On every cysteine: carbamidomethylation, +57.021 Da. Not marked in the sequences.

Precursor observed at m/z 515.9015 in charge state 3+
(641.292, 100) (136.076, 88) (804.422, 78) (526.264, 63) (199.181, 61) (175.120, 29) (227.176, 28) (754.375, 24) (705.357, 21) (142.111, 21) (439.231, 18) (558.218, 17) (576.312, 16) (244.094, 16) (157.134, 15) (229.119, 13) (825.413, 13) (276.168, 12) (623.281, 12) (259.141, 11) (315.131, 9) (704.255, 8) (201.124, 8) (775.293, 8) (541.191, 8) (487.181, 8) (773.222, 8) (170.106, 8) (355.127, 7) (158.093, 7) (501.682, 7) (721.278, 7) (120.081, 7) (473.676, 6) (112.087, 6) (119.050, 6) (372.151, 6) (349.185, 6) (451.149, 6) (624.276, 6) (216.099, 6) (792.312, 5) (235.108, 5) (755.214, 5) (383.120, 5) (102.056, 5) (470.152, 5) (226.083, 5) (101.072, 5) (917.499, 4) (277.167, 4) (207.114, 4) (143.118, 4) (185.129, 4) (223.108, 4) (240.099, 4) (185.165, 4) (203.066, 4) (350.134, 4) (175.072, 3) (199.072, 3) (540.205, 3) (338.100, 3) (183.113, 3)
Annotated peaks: y1 at 175.120; y2 at 276.168; y3 at 439.231; y4 at 526.264; y5 at 641.292; y6 at 754.375; y7 at 825.413; b2 at 244.094; b3 at 372.151; b4 at 487.181; b5 at 558.218; b6 at 721.278; b7 at 792.312; y1-NH3 at 158.093; y2-NH3 at 259.141; y5-H2O at 623.281; b2-H2O at 226.083; b3-NH3 at 355.127; b4-NH3 at 470.152; b5-H2O at 540.205; b5-NH3 at 541.191; b6-NH3 at 704.255; b7-NH3 at 775.293; a2 at 216.099; int. AI-CO at 157.134; int. N[Deamidated]S-CO at 175.072; int. AI at 185.129; int. IN[Deamidated]-CO at 201.124; int. N[Deamidated]S at 203.066; int. AY-CO at 207.114; int. IN[Deamidated] at 229.119; int. AY at 235.108; int. QDA at 315.131; int. DAY at 350.134; Imm-Q at 101.072; Imm-E at 102.056; Imm-R-NH3 at 112.087; Imm-Y at 136.076
Call: NEQDAYAIN[Deamidated]SYTR
Conf.: 99%
Close rivals: -
Modifications: deamidation on N9
Formula: C65H96N18O26
Precursor error: +5.4 ppm
Protein match: Acetyl-CoA acetyltransferase, mitochondrial (ACAT1, P24752)
Protein positions: 209-221
Organism: Homo sapiens
Stretches of unproven order: N1-E2

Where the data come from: Sample origin: Homo sapiens. Protein cleavage by trypsin. These are HCD spectra.